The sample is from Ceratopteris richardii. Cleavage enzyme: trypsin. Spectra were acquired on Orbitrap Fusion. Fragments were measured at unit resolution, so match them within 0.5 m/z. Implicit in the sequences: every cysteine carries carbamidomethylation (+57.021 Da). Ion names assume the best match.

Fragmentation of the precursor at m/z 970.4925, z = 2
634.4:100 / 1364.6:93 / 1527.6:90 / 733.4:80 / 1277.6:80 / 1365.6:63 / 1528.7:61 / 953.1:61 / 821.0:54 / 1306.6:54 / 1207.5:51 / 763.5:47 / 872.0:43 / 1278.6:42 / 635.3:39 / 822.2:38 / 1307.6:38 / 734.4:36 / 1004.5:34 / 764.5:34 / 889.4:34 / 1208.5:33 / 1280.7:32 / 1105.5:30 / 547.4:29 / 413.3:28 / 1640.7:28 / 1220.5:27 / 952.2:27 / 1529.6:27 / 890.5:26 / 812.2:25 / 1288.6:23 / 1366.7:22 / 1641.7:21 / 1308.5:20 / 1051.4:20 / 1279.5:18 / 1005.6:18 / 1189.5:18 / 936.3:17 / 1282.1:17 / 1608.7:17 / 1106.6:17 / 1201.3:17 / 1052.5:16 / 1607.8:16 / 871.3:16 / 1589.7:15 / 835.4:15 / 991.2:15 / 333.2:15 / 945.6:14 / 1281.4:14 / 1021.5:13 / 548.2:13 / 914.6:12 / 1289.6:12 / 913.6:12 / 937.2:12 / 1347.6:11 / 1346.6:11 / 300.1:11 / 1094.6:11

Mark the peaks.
[(333.2, "y(3) +GTR"), (547.4, "y(5) +TL"), (634.4, "y(6) +S"), (733.4, "y(7) +V"), (889.4, "y(9) +GV"), (1004.5, "y(10) +D"), (1105.5, "y(11) +T"), (1220.5, "y(12) +D"), (1277.6, "y(13) +G"), (1364.6, "y(14) +S"), (1527.6, "y(15) +Y"), (1640.7, "y(16) +I"), (821.0, "y(16)^2"), (300.1, "b(2) +IW"), (413.3, "b(3) +I"), (835.4, "b(7)"), (936.3, "b(8) +T"), (1051.4, "b(9) +D"), (1207.5, "b(11) +GV"), (1306.6, "b(12) +V"), (1607.8, "b(15) +STL"), (1346.6, "y(14)-H2O"), (1347.6, "y(14)-NH3"), (1189.5, "b(11)-H2O"), (1288.6, "b(12)-H2O"), (1589.7, "b(15)-H2O"), (548.2, "y(5) isotope"), (635.3, "y(6) isotope"), (734.4, "y(7) isotope"), (937.2, "b(8) isotope"), (1005.6, "y(10) isotope"), (1052.5, "b(9) isotope"), (1106.6, "y(11) isotope"), (1208.5, "b(11) isotope"), (1278.6, "y(13) isotope"), (1289.6, "b(12)-H2O isotope"), (1307.6, "b(12) isotope"), (1365.6, "y(14) isotope"), (1528.7, "y(15) isotope"), (1608.7, "b(15) isotope"), (1641.7, "y(16) isotope")]

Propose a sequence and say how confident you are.
IWIYSGDTDGVVSTLGTR
Probability: 99%
Could also be: none

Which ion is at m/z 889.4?
The peak at m/z 889.4 is y(9): the last 9 residues (GVVSTLGTR), charge 1+.

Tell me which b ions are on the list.
b2, b3, b7, b8, b9, b11, b12 and b15.